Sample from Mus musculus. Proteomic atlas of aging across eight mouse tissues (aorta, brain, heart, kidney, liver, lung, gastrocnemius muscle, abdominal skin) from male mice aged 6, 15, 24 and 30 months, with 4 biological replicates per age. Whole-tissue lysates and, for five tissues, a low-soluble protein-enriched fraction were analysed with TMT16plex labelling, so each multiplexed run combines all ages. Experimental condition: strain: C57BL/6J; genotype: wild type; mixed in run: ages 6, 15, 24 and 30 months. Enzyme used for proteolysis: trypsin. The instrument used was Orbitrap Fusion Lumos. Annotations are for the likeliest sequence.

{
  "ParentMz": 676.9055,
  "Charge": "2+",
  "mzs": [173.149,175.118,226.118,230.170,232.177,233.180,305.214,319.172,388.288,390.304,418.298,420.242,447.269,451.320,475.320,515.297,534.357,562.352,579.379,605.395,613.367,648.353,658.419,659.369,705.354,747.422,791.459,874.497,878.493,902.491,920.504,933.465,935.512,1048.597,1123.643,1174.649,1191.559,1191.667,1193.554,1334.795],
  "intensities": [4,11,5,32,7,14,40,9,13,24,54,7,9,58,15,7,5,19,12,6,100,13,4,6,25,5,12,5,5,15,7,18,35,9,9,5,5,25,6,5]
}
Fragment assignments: [(305.214, "tag ion"), (390.304, "a(1)+"), (418.298, "b(1)+"), (451.320, "y(1)+"), (475.320, "b(2)+"), (534.357, "a(3)+"), (562.352, "b(3)+"), (579.379, "y(2)+"), (658.419, "y(3)-H2O+"), (659.369, "b(4)-H2O+"), (791.459, "y(4)+"), (874.497, "a(6)+"), (878.493, "y(5)+"), (902.491, "b(6)+"), (935.512, "y(6)+")]
First choice: [TMTpro]-LGSDPQK[TMTpro]
Est. probability: 0.99
Mods: a TMTpro tag on the N-terminus and a TMTpro tag on K7 | Theoretical neutral mass: 1351.7957 Da | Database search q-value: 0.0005 | Source protein: Cytosolic non-specific dipeptidase (Cndp2, Q9D1A2) | Residues: 85-91 | Observed mass: 1351.796 Da | Order taken from the database: D4-P5